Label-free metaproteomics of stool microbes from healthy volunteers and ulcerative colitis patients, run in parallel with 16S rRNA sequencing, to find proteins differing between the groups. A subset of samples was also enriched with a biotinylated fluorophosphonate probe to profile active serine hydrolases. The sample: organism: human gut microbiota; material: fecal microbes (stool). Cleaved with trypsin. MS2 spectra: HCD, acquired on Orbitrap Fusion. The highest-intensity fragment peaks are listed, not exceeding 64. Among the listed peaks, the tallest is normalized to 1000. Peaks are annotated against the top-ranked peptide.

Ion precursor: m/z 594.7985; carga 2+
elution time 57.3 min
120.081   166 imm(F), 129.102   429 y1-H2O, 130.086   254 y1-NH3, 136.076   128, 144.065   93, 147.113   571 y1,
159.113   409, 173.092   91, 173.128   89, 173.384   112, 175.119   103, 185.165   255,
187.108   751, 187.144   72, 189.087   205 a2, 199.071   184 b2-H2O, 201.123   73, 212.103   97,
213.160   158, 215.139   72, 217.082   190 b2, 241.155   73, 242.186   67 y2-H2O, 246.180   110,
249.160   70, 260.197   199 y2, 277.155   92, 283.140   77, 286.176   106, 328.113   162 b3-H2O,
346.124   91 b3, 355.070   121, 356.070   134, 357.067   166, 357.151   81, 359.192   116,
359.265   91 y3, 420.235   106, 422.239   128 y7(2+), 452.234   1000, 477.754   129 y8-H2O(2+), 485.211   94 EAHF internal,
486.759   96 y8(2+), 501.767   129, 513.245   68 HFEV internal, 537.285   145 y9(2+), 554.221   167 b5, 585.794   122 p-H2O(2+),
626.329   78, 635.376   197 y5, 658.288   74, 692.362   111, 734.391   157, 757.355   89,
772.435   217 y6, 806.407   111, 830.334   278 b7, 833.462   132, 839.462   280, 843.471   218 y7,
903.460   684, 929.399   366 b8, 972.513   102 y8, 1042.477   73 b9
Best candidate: DTEAHFEVLK (confident, 99%)
Modifications: none
Error: +0.2 ppm
Neutral mass: 1187.582 Da
Order not fixed by the main ion series: F6-E7